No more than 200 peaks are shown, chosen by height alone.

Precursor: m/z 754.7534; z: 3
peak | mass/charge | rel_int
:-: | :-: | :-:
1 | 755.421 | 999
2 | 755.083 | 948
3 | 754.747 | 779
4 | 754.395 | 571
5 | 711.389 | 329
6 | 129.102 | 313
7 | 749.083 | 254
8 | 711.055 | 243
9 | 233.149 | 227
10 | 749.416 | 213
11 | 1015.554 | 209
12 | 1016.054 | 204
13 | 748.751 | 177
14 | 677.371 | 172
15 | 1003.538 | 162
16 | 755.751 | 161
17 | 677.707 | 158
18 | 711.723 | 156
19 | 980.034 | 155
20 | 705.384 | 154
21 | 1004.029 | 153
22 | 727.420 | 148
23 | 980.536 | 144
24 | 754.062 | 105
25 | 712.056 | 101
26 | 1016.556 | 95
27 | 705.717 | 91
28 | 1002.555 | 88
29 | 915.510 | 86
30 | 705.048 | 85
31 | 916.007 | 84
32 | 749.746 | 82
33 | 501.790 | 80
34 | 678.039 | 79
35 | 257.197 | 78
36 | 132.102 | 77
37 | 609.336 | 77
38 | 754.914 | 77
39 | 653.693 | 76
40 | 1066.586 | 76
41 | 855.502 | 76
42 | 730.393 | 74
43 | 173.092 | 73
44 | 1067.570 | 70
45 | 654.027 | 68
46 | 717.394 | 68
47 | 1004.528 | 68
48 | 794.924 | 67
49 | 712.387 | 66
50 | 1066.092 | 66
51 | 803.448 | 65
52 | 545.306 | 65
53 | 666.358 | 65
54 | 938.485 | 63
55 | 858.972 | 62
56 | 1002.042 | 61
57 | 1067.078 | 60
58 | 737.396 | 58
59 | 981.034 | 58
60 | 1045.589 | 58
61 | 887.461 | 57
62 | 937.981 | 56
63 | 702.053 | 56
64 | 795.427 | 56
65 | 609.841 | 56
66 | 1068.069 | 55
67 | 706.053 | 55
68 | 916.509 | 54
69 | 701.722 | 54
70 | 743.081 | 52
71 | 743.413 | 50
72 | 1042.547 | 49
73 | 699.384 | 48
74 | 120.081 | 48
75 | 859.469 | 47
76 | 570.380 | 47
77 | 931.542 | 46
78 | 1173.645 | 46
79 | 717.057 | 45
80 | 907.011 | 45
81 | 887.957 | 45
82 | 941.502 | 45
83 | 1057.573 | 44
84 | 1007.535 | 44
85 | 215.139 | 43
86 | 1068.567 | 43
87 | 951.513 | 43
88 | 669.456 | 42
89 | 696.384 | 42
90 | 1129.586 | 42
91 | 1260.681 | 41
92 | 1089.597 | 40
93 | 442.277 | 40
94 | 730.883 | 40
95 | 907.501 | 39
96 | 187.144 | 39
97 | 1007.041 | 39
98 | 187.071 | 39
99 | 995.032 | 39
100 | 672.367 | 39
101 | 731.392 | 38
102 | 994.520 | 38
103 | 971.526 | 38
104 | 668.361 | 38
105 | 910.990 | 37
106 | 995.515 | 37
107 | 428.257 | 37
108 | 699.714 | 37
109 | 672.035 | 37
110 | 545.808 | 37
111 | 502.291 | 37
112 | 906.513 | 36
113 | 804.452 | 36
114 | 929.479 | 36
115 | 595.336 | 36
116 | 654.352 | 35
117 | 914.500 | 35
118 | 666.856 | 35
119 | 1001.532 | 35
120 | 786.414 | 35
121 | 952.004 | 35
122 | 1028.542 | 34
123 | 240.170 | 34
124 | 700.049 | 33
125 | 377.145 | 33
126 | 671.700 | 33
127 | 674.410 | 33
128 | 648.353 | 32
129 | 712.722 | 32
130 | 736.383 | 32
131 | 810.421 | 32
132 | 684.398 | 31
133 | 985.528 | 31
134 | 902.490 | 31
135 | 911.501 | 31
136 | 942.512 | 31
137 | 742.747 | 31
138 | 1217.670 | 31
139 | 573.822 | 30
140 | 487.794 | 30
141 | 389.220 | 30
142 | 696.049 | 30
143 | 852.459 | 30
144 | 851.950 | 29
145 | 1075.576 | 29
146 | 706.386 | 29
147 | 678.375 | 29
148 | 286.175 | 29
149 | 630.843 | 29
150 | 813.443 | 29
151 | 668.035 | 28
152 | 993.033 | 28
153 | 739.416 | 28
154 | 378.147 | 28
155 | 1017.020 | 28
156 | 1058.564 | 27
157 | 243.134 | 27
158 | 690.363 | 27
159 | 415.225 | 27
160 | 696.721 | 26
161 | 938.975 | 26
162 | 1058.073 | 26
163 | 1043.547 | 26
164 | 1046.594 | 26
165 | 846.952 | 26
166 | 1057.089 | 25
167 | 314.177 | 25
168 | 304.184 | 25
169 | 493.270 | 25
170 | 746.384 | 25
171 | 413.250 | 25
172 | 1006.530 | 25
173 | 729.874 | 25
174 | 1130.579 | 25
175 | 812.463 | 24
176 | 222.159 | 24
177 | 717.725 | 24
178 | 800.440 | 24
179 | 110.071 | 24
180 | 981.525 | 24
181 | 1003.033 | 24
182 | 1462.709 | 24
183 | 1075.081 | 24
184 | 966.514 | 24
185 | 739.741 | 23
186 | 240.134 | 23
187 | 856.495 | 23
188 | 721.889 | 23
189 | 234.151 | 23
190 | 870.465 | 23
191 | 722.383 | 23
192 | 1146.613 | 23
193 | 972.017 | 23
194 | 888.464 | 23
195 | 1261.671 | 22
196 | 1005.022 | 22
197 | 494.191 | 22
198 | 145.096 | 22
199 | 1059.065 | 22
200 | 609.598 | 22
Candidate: KKGQKVGEFSGANKEKLEATI
Confidence in the match: 0.99
Also possible: none close
Modified residues: none | Chemical formula: C99H168N28O32 | Theoretical neutral mass: 2261.2379 Da | Error: +0.2 ppm | Share of listed intensity explained: 36% | Protein: Thioredoxin (TXN, P10599) | Position in protein: 81-101 | Species: Homo sapiens | Measured neutral mass: 2261.238 Da | Stretches of unproven order: G3-Q4, V6-E8
Interpreted peaks: {"120.081": "immonium F", "129.102": "b2++", "132.102": "y1", "145.096": "int. AT-CO", "173.092": "int. AT", "187.071": "int. GE", "215.139": "y2-H2O", "233.149": "y2", "234.151": "y2 M+1", "240.170": "b2-NH3", "243.134": "int. LE", "257.197": "b2", "286.175": "y3-H2O", "304.184": "y3", "413.250": "int. GQKV", "428.257": "b8++", "442.277": "b4", "501.790": "b9++", "502.291": "b9++ M+1", "545.306": "b10++", "545.808": "b10++ M+1", "573.822": "b11++", "609.336": "b12++", "609.841": "b12++ M+1", "630.843": "y12++", "666.358": "b13++", "666.856": "b13++ M+1", "674.410": "y6", "712.056": "y20+++", "712.387": "y20+++ M+1", "712.722": "y20+++ M+2", "721.889": "b14-NH3++", "748.751": "prec-H2O+++", "749.083": "prec-H2O+++ M+1", "749.416": "prec-H2O+++ M+2", "749.746": "prec-H2O+++ M+3", "794.924": "b15++", "795.427": "b15++ M+1", "803.448": "y7", "804.452": "y7 M+1", "846.952": "y16++", "855.502": "b8", "858.972": "b16++", "859.469": "b16++ M+1", "906.513": "b17-H2O++", "907.011": "b17-NH3++", "910.990": "y17++", "915.510": "b17++", "916.007": "b17++ M+1", "916.509": "b17++ M+2", "931.542": "y8", "966.514": "y18-NH3++", "971.526": "b18-NH3++", "980.034": "b18++", "980.536": "b18++ M+1", "981.034": "b18++ M+2", "994.520": "y19-H2O++", "1003.538": "y19++", "1007.041": "b19-NH3++", "1007.535": "b19-NH3++ M+1", "1015.554": "b19++", "1016.054": "b19++ M+1", "1016.556": "b19++ M+2", "1045.589": "y9", "1046.594": "y9 M+1", "1057.573": "b20-NH3++", "1058.073": "b20-NH3++ M+1", "1066.092": "b20++", "1066.586": "b20++ M+1", "1089.597": "b10", "1129.586": "b11-NH3", "1146.613": "b11", "1173.645": "y11", "1217.670": "b12", "1260.681": "y12"}

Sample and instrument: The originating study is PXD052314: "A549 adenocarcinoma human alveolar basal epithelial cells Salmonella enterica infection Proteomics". The study's record names Escherichia coli and Homo sapiens. Sample conditions: strain: A549; material: cells. Note that the peptides were measured with no protease digestion. Instrument used: Orbitrap Exploris 480. Fragmentation used: HCD.